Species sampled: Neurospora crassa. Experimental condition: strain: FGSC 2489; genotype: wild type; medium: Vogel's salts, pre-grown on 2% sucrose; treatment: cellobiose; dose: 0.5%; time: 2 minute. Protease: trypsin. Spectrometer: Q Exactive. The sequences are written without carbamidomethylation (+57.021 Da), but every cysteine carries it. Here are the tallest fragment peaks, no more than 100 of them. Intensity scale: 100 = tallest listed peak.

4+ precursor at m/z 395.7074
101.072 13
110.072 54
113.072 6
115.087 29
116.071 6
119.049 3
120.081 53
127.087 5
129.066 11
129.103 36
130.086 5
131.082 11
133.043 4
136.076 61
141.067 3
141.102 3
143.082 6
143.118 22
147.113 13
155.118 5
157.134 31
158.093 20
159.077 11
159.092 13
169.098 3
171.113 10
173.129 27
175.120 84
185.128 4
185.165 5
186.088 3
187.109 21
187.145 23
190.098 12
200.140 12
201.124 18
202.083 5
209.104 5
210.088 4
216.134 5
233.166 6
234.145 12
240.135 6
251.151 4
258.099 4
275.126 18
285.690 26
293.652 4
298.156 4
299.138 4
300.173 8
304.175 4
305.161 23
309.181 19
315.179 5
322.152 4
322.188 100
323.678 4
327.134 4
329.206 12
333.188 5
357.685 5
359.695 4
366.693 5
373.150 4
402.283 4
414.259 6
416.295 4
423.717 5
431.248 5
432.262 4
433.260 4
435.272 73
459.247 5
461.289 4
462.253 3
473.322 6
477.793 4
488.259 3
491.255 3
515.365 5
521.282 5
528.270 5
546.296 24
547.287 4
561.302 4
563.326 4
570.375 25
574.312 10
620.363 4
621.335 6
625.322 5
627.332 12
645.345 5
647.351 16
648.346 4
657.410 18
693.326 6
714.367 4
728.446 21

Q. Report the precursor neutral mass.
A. Neutral mass: 1578.800 Da; formula: (m/z − 1.00728) × 4.

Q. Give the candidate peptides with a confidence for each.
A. {"ALHHSVSNNGQIFR": "99%"}

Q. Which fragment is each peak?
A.
175.120,y1+
435.272,y3+
563.326,y4+
620.363,y5+
185.128,b2+
322.188,b3+
459.247,b4+
645.345,b6+
366.693,b7++
423.717,b8++
158.093,y1-NH3+
305.161,y2-NH3+
546.296,y4-NH3+
304.175,b3-H2O+
528.270,b5-H2O+
627.332,b6-H2O+
714.367,b7-H2O+
357.685,b7-H2O++
157.134,a2+
169.098,internal SV-H2O
186.088,internal GQ
187.109,internal SV
202.083,internal SN
251.151,internal LH
275.126,internal HH
373.150,internal SNNG
101.072,immonium Q
110.072,immonium H
120.081,immonium F